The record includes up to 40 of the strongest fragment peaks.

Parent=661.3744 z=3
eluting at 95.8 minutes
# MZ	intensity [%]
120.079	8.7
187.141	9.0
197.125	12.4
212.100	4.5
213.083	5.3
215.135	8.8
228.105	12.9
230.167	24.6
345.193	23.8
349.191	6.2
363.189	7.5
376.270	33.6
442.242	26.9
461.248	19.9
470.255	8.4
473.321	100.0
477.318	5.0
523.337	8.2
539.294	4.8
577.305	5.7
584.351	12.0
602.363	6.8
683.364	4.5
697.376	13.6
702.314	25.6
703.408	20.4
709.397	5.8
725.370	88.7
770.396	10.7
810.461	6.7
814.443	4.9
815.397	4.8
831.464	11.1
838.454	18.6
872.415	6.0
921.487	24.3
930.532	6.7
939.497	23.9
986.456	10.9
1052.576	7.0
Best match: [+229.1629]-DPPWITLVQTEPK[+229.1629]
Certainty: confident, 99%
PTMs: a TMT 6/10/11-plex tag on the N-terminus and a TMT 6/10/11-plex tag on K13
Calculated monoisotopic mass: 1981.1290 Da
Measured neutral mass: 1981.101 Da
Order not shown by the fragments: none
Ion assignments: 376.270 (y1), 473.321 (y2), 602.363 (y3), 703.408 (y4), 831.464 (y5), 930.532 (y6), 345.193 (b1), 442.242 (b2), 539.294 (b3), 725.370 (b4), 838.454 (b5), 939.497 (b6), 1052.576 (b7), 584.351 (y3-H2O), 814.443 (y5-NH3), 810.461 (y12-H2O 2+), 921.487 (b6-H2O), 697.376 (a4), 187.141 (IT-CO internal), 197.125 (IT-H2O internal), 215.135 (IT internal), 230.167 (whole tag)

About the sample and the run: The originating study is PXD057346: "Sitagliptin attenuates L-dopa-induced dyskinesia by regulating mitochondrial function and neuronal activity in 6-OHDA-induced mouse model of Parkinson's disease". The sample was sourced from Mus musculus. Conditions of this sample: run type: fraction series; material: striatum; mixed conditions: vehicle + L-dopa and sitagliptin + L-dopa; fraction: fraction 09. Proteolysis: trypsin. MS/MS on Orbitrap Exploris 240, fragmentation by HCD.